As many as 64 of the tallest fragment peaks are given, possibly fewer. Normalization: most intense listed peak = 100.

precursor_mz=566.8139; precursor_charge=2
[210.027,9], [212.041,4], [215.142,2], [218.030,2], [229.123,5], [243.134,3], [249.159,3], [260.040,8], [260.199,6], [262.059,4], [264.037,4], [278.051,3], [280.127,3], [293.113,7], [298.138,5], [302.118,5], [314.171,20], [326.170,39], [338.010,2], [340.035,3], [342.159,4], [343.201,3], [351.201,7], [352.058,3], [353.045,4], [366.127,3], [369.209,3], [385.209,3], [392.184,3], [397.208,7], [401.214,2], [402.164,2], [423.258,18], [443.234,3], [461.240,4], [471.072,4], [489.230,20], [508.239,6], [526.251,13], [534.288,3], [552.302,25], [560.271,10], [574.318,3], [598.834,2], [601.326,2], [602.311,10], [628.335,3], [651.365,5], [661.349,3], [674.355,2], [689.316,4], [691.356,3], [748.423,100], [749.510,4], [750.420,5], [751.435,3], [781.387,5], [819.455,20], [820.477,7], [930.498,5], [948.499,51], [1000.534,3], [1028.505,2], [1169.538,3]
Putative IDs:
1. AIEAPVEYLK (confidence 0.99)
Calculated monoisotopic mass: 1131.6176 Da
Error: -3.8 ppm
Intensity explained: 64%
Bonds covered: 7 of 9
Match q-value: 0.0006
Interpreted peaks:
243.134,IE internal
260.199,y2
280.127,EAP-H2O internal
293.113,EY internal
298.138,EAP internal
314.171,b3
326.170,PVE internal
385.209,b4
392.184,VEY internal
397.208,EAPV internal
423.258,y3
489.230,PVEY internal
534.288,y4-H2O
552.302,y4
651.365,y5
748.423,y6
819.455,y7
930.498,y8-H2O
948.499,y8

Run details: Source species: Saccharomyces cerevisiae. Sample conditions: material: mitochondria. Digestion was done with trypsin. Data were collected on impact II. Fragment peaks have been charge-reduced to 1+ wherever their charge could be determined.